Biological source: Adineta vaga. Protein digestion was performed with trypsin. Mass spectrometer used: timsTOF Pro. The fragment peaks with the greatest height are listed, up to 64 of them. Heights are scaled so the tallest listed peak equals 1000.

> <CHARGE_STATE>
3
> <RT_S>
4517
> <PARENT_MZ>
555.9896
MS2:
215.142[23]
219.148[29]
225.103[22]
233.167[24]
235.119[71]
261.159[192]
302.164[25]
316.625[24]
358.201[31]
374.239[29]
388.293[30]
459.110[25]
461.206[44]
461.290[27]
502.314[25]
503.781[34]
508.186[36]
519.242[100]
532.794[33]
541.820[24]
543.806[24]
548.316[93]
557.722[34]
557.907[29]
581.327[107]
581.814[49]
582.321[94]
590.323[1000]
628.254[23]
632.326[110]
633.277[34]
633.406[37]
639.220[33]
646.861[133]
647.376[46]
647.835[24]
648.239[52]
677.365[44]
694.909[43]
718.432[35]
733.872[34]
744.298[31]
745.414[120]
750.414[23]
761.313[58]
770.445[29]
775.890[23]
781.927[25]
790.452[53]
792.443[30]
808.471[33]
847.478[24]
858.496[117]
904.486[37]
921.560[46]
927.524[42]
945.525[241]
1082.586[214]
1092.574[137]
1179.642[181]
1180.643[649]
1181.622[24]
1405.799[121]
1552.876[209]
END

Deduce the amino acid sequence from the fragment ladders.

The precursor ion (m/z 555.9896, charge 3+) has a neutral mass of 1664.947 Da.

Series: y; read from: C-terminus; start: water plus a proton (19.018):
y ion 519.242: +500.224 = a stretch of undetermined residues
y ion 632.326: +113.084 = L/I
y ion 745.414: +113.088 = L/I
y ion 858.496: +113.082 = L/I
y ion 945.525: +87.029 = S
y ion 1082.586: +137.061 = H
y ion 1179.642: +97.056 = P
y ion 1405.799: +226.157 = perhaps L/I + L/I
y ion 1552.876: +147.077 = F
MH+ exceeds the last y ion by 113.08, corresponding to L/I

b series, read from the N-terminus, starting from a proton (1.007):
b2 261.159: +260.152 = a mass that would fit F + L/I
b3 374.239: +113.080 = L/I
b ion 808.471: +434.232 = a stretch of undetermined residues
b ion 921.560: +113.089 = L/I

From b 374.239, y 1179.642 and the neutral mass: 113.08 = L/I

The steps fix LFLLPHSLLL[500.224], where a mass stands for residues that they leave open. Mass does not tell L from I, so L stands for either.

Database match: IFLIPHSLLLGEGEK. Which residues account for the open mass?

- GEGEK: calculated 500.223, observed 500.224
The peptide's calculated mass is 1664.950 Da.

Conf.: very high
Ion assignments: {"y5": 519.242, "y6": 632.326, "y7": 745.414, "y8": 858.496, "y9": 945.525, "y10": 1082.586, "y11": 1179.642, "y11++": 590.323, "y12++": 646.861, "y13": 1405.799, "y14": 1552.876, "b2": 261.159, "b3": 374.239, "b7": 808.471, "b8": 921.560, "y9-H2O": 927.524, "y10-H2O++": 532.794, "y11-NH3++": 581.814, "b7-H2O": 790.452, "a2": 233.167, "internal-PH": 235.119, "internal-LIPH": 461.290, "internal-PHSLL": 548.316}